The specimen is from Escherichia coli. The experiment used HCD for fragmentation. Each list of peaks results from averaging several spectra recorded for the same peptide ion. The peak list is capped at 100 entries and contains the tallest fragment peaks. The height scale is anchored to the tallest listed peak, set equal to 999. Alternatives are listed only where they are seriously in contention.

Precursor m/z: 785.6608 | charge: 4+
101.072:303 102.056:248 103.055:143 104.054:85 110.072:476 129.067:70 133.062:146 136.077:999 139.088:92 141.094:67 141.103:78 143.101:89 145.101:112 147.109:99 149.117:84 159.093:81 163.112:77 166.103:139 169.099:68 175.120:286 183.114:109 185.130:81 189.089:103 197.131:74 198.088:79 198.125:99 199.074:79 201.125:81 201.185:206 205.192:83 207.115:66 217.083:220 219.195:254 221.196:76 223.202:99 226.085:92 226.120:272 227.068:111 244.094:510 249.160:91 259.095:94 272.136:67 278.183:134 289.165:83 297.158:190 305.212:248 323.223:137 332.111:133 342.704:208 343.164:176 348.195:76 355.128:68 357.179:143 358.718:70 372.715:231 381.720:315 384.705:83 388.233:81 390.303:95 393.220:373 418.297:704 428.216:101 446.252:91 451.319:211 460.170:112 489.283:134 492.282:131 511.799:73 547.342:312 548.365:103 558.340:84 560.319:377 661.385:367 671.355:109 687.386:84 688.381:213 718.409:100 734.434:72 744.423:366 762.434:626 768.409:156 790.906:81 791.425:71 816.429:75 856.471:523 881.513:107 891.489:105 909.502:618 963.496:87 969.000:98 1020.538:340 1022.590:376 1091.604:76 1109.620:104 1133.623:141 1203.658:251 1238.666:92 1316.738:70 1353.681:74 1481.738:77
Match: [iTRAQ8plex]-IENTFLSEDQVDQLALYAPQATVNR [high]
Formula: C131[13C]7H219N36[15N]O46
Calculated mass: 3138.6140 Da
Matched intensity: 66%
Assignments: {"175.120": "y1", "289.165": "y2", "388.233": "y3", "489.283": "y4", "560.319": "y5", "688.381": "y6", "393.220": "y7^2+", "856.471": "y8", "1203.658": "y11", "1316.738": "y12", "418.297": "b1", "547.342": "b2", "661.385": "b3", "762.434": "b4", "909.502": "b5", "1022.590": "b6", "1109.620": "b7", "1238.666": "b8", "1353.681": "b9", "1481.738": "b10", "272.136": "y2-NH3", "671.355": "y6-NH3", "768.409": "y7-NH3", "384.705": "y7-NH3^2+", "744.423": "b4-H2O", "891.489": "b5-H2O", "1091.604": "b7-H2O", "390.303": "a1", "734.434": "a4", "881.513": "a5", "141.103": "internal AP-CO", "169.099": "internal AP", "183.114": "internal LS-H2O", "185.130": "internal LA", "189.089": "internal SE-CO", "198.125": "internal PQ-CO", "199.074": "internal SE-H2O", "201.125": "internal LS", "217.083": "internal SE", "226.085": "internal EN-H2O", "226.120": "internal PQ", "244.094": "internal EN", "297.158": "internal APQ", "332.111": "internal SED", "343.164": "internal DQV", "348.195": "internal FLS", "357.179": "internal DQL", "428.216": "internal DQLA", "460.170": "internal SEDQ", "101.072": "imm(Q)", "102.056": "imm(E)", "136.077": "imm(Y)", "305.212": "whole tag"}